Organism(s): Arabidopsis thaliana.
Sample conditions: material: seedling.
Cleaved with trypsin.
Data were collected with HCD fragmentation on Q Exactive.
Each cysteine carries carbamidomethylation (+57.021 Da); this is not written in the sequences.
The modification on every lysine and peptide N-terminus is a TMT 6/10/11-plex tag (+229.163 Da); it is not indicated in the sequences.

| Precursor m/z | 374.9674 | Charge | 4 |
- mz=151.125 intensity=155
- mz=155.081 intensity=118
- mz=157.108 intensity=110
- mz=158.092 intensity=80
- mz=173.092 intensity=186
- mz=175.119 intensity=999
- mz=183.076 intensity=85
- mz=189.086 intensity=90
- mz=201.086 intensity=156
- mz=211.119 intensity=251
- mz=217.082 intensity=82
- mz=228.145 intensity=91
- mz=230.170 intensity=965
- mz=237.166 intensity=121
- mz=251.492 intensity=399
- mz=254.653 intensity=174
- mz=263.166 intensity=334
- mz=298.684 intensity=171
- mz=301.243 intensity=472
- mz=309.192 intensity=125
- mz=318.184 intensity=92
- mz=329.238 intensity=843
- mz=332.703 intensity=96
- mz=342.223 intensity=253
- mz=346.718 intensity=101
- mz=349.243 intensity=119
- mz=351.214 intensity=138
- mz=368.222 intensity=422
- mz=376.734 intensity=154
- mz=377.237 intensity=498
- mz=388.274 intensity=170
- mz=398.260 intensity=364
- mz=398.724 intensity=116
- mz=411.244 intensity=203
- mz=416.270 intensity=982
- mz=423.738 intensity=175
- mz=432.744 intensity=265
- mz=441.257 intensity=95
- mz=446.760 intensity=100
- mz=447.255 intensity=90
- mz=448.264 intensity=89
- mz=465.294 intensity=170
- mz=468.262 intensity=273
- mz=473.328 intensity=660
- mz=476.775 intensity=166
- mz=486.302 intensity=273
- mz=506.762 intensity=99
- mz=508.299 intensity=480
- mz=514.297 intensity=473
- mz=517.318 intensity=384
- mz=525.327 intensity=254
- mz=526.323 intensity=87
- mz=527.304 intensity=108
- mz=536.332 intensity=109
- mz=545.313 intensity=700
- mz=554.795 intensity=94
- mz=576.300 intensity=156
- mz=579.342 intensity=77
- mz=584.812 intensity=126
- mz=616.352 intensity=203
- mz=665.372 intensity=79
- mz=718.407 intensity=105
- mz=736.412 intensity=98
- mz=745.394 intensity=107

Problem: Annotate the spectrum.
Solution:
- y1-H2O, 157.108
- y1-NH3, 158.092
- EA-CO internal, 173.092
- y1, 175.119
- EA-H2O internal, 183.076
- SE-CO internal, 189.086
- EA internal, 201.086
- SE internal, 217.082
- AR internal, 228.145
- cleaved tag, 230.170
- y6^3+, 251.492
- y4-NH3^2+, 254.653
- y4^2+, 263.166
- a1, 301.243
- y8^3+, 318.184
- b1, 329.238
- y5-NH3^2+, 332.703
- RPP internal, 351.214
- y6-NH3^2+, 368.222
- y6^2+, 376.734
- a2, 388.274
- b2-H2O, 398.260
- y3-NH3, 411.244
- b2, 416.270
- y7-NH3^2+, 432.744
- y7^2+, 441.257
- y8-NH3^2+, 468.262
- y8^2+, 476.775
- y4-NH3, 508.299
- a3, 517.318
- y4, 525.327
- b3-H2O, 527.304
- b3, 545.313
- y10-NH3^2+, 576.300
- y10^2+, 584.812
- b4, 616.352
- b5, 745.394

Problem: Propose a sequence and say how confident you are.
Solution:
  VSEAEARPPRR [0.99]